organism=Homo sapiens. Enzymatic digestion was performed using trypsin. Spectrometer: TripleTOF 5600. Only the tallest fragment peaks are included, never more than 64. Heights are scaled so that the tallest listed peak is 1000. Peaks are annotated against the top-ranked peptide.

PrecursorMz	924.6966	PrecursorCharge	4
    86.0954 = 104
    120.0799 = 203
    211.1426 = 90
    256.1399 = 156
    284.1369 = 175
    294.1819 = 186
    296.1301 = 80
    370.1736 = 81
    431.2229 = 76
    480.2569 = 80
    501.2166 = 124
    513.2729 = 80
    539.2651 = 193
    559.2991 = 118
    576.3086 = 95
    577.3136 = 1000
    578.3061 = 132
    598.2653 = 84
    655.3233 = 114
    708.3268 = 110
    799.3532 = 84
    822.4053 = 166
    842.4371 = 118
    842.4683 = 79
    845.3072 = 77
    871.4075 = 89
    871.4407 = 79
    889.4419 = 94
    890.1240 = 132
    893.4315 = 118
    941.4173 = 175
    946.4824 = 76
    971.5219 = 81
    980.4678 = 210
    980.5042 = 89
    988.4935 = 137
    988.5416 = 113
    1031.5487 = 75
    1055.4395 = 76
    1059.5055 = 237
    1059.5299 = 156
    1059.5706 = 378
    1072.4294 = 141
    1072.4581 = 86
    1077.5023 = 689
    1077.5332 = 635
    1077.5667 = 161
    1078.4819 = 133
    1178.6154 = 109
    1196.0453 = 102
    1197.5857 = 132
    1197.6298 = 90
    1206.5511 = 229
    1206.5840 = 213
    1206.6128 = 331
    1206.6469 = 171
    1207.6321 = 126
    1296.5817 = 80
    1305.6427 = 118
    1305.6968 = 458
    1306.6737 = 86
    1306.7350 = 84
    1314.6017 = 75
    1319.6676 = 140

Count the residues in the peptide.
Number of residues: 33.

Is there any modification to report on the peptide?
No, nothing to report.

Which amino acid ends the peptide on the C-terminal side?
K, lysine.

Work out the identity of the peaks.
- 294.1819: y(2)
- 480.2569: y(3)
- 577.3136: y(4)
- 822.4053: y(6)
- 893.4315: y(7)
- 980.4678: y(8)
- 1077.5332: y(9)
- 539.2651: y(9)^2
- 1206.5511: y(10)
- 1319.6676: y(11)
- 1196.0453: y(21)^2
- 576.3086: b(5)
- 889.4419: b(8)
- 988.4935: b(9)
- 1059.5299: b(10)
- 1206.6128: b(11)
- 1305.6968: b(12)
- 980.5042: b(18)^2
- 559.2991: y(4)-H2O
- 1059.5055: y(9)-H2O
- 871.4407: b(8)-H2O
- 1031.5487: a(10)
- 1178.6154: a(11)
- 211.1426: int(PI)
- 284.1369: int(PW)
- 370.1736: int(PSAN)
- 501.2166: int(PSANM)
- 598.2653: int(PSANMP)
- 655.3233: int(PISGWN)
- 86.0954: immonium L/I
- 120.0799: immonium F

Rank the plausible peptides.
1. KIGYNPDTVAFVPISGWNGDNMLEPSANMPWFK, probability 0.99

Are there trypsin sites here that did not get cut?
Count: 1. Location: after K1.

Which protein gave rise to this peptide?
Elongation factor 1-alpha 1 (EEF1A1, P68104), residues 180 to 212; the same sequence is also encoded elsewhere (other genes: 1).

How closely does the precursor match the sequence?
Calc. m/z 924.6970, error -0.4 ppm.

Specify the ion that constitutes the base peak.
Identity of m/z 577.3136: y(4) - the last 4 residues (PWFK), charge 1+.